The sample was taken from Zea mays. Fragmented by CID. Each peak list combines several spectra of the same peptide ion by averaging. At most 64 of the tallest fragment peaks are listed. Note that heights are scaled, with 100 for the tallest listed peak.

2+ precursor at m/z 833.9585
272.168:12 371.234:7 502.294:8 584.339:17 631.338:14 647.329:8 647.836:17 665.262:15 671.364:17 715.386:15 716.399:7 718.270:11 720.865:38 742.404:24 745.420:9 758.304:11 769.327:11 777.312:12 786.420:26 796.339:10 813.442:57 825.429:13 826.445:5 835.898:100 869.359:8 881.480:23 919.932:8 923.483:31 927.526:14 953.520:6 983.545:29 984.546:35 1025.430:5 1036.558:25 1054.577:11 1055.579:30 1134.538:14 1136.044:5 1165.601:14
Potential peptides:
1. LLFQELHAMNVVPR (99%)
Chemical formula: C76H123N21O19S; Calculated monoisotopic mass: 1665.9025 Da; Bonds covered: 10 of 13
Peak identities:
272.168 y(2)
371.234 y(3)
584.339 y(5)
715.386 y(6)
786.420 y(7)
923.483 y(8)
1036.558 y(9)
1165.601 y(10)
647.329 y(11)++
720.865 y(12)++
502.294 b(4)
631.338 b(5)
881.480 b(7)
825.429 precursor-NH3++
716.399 y(6) iso1